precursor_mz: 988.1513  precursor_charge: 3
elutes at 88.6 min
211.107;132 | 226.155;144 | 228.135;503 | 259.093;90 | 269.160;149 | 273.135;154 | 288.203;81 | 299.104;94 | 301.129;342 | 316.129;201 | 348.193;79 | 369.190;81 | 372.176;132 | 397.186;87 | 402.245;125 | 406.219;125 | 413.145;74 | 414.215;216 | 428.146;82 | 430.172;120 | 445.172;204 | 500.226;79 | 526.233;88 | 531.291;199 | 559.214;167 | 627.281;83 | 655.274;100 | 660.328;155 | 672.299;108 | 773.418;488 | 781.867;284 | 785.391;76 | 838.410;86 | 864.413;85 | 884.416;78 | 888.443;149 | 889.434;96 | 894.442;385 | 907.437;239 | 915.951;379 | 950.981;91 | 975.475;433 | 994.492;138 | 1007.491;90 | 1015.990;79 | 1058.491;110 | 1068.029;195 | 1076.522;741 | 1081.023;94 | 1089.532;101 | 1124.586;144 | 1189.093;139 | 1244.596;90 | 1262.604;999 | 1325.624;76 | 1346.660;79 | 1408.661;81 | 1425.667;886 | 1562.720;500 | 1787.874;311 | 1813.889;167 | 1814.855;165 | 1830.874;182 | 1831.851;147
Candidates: no peptide assigned
Precursor neutral mass: 2961.432 Da

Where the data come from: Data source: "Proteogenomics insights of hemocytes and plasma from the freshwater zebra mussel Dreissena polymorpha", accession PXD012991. Sample organism: Dreissena polymorpha. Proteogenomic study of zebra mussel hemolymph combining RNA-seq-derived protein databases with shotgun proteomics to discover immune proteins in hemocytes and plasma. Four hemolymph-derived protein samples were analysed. Enzyme: trypsin. Mass spectrometer used: Q Exactive.